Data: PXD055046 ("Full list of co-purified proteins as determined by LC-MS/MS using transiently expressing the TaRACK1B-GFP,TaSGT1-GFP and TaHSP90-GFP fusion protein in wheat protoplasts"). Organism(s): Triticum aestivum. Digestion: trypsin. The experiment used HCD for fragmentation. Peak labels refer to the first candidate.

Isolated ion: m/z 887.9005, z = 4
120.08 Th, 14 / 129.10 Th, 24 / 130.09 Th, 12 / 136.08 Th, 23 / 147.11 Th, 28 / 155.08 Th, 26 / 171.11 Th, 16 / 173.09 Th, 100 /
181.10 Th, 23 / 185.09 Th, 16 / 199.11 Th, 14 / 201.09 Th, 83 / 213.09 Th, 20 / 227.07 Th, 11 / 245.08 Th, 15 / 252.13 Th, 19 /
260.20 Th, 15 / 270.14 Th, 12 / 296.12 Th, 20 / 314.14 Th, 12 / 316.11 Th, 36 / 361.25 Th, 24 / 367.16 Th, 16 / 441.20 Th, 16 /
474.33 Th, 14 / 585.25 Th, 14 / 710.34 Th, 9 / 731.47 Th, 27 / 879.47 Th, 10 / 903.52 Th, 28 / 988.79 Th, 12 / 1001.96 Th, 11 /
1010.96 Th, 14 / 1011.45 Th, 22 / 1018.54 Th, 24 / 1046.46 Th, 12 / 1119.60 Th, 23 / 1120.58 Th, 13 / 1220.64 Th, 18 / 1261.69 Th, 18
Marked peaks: 147.11 [y1], 260.20 [y2], 361.25 [y3], 474.33 [y4], 731.47 [y7], 903.52 [y9], 1018.54 [y10], 1119.60 [y11], 1220.64 [y12], 1010.96 [y19++], 201.09 [b2], 316.11 [b3], 585.25 [b6], 129.10 [y1-H2O], 130.09 [y1-NH3], 1001.96 [y19-H2O++], 173.09 [a2], 155.08 [PG internal], 171.11 [VA internal], 181.10 [PT-H2O internal], 185.09 [DP-CO internal], 199.11 [PT internal], 213.09 [DP internal], 227.07 [ED-H2O internal], 245.08 [ED internal], 252.13 [PTA-H2O internal], 270.14 [PTA internal], 296.12 [DPT-H2O internal], 314.14 [DPT internal], 441.20 [PDLD internal], 136.08 [imm(Y)]
Suggested sequence: AEDPTAPDLDTMTVAPGTDYTQTTDGDTGVITIK + a potassium ion in place of a proton (+37.956 Da) (site open)
Reliability: 0.40
Neutral mass: 3547.573 Da